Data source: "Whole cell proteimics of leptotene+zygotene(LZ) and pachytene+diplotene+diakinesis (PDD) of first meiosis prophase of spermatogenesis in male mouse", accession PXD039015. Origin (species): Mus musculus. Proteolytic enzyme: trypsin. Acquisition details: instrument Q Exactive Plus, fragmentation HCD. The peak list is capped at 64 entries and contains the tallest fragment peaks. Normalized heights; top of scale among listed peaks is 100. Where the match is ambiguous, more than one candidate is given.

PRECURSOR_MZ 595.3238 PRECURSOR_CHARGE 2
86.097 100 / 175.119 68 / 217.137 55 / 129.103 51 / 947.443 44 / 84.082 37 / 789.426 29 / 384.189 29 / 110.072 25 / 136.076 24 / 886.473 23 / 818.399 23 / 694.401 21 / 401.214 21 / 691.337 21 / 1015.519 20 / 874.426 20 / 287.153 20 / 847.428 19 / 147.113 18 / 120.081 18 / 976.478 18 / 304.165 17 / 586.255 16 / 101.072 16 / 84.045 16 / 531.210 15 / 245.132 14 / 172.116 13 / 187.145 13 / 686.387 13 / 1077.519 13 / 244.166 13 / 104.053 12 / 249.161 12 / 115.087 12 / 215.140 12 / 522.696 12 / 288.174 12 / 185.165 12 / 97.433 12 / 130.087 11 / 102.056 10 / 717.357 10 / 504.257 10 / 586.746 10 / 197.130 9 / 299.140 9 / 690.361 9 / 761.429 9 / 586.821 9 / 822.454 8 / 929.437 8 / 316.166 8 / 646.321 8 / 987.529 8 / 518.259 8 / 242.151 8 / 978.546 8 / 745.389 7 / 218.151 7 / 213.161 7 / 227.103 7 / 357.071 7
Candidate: FRAESVVPER
Confidence: 99%
Monoisotopic mass: 1188.6251 Da
Mass error: +6.7 ppm
Matched intensity: 28%
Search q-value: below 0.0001
Species: Mus musculus
Observed mass: 1188.633 Da
Stretches of unproven order: F1-E4, S5-V6
Annotation:
Imm-E-H2O	84.045
Imm-E	102.056
Imm-F	120.081
y1	175.119
b2-NH3	287.153
y2	304.165
y3-NH3	384.189
y3	401.214
b4	504.257
y6	686.387
b6	690.361
a7	761.429
b7	789.426
b8	886.473
a9	987.529
b9	1015.519
Further peaks fit a co-eluting peptide: MIETAQVDER [z=2] - b2 245.132, y4 518.259, y5 646.321, y6 717.357, y7 818.399, y8 947.443